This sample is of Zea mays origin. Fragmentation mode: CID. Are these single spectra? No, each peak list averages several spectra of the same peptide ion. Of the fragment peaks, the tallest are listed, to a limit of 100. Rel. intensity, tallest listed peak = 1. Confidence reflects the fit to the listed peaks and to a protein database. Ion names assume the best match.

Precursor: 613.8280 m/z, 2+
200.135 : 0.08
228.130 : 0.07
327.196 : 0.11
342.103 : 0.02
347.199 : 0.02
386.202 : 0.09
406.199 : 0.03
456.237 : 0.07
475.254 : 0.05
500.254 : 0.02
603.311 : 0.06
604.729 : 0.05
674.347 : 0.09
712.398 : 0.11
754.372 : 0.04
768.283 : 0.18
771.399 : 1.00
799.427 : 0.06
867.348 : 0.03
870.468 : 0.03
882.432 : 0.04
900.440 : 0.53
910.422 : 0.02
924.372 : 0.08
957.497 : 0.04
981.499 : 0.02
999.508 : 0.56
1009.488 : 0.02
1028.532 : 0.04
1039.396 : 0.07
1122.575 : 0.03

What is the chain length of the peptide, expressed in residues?
It has 11 residues.

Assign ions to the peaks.
347.199 [y(3)], 475.254 [y(4)], 603.311 [y(5)], 674.347 [y(6)], 771.399 [y(7)], 386.202 [y(7)++], 900.440 [y(8)], 999.508 [y(9)], 500.254 [y(9)++], 228.130 [b(2)], 327.196 [b(3)], 456.237 [b(4)], 754.372 [y(7)-NH3], 882.432 [y(8)-H2O], 981.499 [y(9)-H2O], 200.135 [a(2)]

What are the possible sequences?
1) NIVEPAQQATR - high, 99%

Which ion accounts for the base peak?
m/z: 771.399 | Ion: y(7) | Description: the last 7 residues (PAQQATR), charge 1+